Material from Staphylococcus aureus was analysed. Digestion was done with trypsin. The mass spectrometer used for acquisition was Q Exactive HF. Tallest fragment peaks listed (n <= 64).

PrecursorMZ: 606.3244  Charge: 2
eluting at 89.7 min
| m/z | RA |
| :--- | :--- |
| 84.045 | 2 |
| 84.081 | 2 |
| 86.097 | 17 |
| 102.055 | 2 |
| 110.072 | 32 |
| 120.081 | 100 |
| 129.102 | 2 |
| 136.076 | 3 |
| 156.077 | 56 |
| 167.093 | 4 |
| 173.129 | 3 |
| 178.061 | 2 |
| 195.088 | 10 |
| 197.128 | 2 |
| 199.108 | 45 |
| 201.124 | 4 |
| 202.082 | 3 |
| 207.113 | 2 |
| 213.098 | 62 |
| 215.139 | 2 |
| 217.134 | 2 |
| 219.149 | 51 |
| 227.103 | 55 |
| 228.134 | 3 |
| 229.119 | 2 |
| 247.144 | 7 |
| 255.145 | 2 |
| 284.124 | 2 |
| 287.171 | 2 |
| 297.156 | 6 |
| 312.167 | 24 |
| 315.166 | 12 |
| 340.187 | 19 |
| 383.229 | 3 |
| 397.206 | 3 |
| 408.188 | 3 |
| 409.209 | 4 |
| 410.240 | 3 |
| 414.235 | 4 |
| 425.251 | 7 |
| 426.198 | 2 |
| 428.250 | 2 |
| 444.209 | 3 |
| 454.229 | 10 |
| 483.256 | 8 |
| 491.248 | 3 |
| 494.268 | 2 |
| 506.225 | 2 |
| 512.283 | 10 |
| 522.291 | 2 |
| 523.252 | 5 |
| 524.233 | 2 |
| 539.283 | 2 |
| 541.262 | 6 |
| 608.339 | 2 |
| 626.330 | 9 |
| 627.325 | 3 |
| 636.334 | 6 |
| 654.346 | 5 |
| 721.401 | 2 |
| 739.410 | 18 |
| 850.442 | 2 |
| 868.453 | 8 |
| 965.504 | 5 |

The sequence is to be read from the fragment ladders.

The 2+ precursor at m/z 606.3244 corresponds to a neutral mass of 1210.634 Da.

y series, read from the C-terminus, starting from water plus a proton (19.018):
y1 156.077: +137.059 = H
y2 213.098: +57.021 = G
y3 312.167: +99.069 = V
y4 425.251: +113.084 = L/I
y5 512.283: +87.032 = S
y6 626.330: +114.047 = N
y7 739.410: +113.080 = L/I
y8 868.453: +129.043 = E
y9 965.504: +97.051 = P
From the final y ion to the full peptide (MH+): 246.14 = a gap, perhaps F + V

The steps fix [246.14 Da]PELNSLVGH, where a mass stands for residues that they leave open. Each L may be isoleucine.

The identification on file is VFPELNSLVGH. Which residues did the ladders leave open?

246.14 Da is VF, whose residues add up to 246.137.
Total: 1210.635 Da calculated, 1210.634 Da from the precursor.

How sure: 0.99
Matched peaks:
imm(F)	120.081
y2	213.098
y1	156.077
int PE	227.103
a2	219.149
int PE-CO	199.108
imm(H)	110.072
y3	312.167
int PEL	340.187
y7	739.410
imm(L/I)	86.097
int LNS	315.166
y2-H2O	195.088
int PELN	454.229
y5	512.283
y6	626.330
y8	868.453
y9++	483.256
b2	247.144
y4	425.251
int LNS-H2O	297.156
int PELNS	541.262
y9	965.504
int PELNSL	654.346
int SL	201.124
int NSLV	414.235
int SL-CO	173.129
int LN	228.134
int NS	202.082
int ELNS	444.209
int LNSL	428.250
y8-H2O	850.442
y7-H2O	721.401
imm(E-H2O)	84.045
y5-H2O	494.268
imm(E)	102.055